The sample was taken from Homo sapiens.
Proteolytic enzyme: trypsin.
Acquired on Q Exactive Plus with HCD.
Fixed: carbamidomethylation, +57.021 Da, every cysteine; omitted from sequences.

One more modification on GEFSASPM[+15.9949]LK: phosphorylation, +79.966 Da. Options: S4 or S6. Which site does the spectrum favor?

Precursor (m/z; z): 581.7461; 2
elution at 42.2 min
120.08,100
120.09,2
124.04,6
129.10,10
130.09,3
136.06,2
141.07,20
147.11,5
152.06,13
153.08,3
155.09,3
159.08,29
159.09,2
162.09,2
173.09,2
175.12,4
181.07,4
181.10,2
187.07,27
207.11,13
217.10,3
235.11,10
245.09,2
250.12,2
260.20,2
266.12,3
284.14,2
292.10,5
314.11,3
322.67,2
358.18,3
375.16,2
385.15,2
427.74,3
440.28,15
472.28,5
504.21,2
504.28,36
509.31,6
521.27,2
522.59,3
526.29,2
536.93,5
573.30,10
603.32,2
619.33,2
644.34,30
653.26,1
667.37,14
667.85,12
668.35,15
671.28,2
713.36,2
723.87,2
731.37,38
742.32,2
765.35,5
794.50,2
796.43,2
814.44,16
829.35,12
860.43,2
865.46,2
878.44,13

The signal assigned to y5+ at 671.28 and y6+ at 742.32 is compatible with S6 and not with S4. The peptide is GEFSAS[+79.9663]PM[+15.9949]LK, with the modification on S6.

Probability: 99%
Matched peaks:
y1+ 147.11
y2+ 260.20
y4+ 504.28
y5+ 671.28
y6+ 742.32
y7+ 829.35
b2+ 187.07
y1-H2O+ 129.10
y1-NH3+ 130.09
y4-CH4SO+ 440.28
y5-H3PO4+ 573.30
y6-H3PO4+ 644.34
y6-H3PO4++ 322.67
y7-H3PO4+ 731.37
y7-CH4SO+ 765.35
y8-H3PO4+ 878.44
a2+ 159.08
int(FS-CO) 207.11
int(FS-H2O) 217.10
int(FS) 235.11
int(PM[+15.9949]) 245.09
int(PM[+15.9949]L) 358.18
F immonium 120.08